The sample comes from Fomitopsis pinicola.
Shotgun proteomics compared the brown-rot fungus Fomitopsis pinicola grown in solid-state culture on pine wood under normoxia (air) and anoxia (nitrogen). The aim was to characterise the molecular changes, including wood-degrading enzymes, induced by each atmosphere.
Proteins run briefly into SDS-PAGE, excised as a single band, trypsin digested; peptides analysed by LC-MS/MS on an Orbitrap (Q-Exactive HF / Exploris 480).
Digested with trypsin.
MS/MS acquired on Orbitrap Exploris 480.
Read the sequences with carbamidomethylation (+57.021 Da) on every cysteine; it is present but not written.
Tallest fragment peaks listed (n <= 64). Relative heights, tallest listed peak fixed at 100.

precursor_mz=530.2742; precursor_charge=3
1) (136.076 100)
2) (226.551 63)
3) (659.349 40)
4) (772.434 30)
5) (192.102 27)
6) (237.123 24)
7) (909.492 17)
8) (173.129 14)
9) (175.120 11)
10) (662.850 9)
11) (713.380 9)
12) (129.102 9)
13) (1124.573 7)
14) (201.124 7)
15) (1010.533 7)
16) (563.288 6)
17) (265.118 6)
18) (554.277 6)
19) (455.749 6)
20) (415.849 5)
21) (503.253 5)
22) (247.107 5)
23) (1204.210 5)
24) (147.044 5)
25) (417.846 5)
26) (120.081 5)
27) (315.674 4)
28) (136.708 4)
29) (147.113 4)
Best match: YTSINTHLGVEQAR
Assignment confidence: 99%
Calculated mass: 1587.8005 Da | Matched intensity: 67% | Bond coverage: 9 of 13 | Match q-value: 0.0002 | Precursor neutral mass: 1587.801 Da | Order not shown by the fragments: S3-I4, G9-V10, E11-A13
Labelled peaks:
175.120,y_1+
503.253,y_4+
659.349,y_6+
772.434,y_7+
909.492,y_8+
1010.533,y_9+
1124.573,y_10+
662.850,y_12++
713.380,y_13++
265.118,b_2+
554.277,y_10-NH3++
247.107,b_2-H2O+
237.123,a_2+
173.129,SI-CO internal
201.124,SI internal
136.076,imm. Y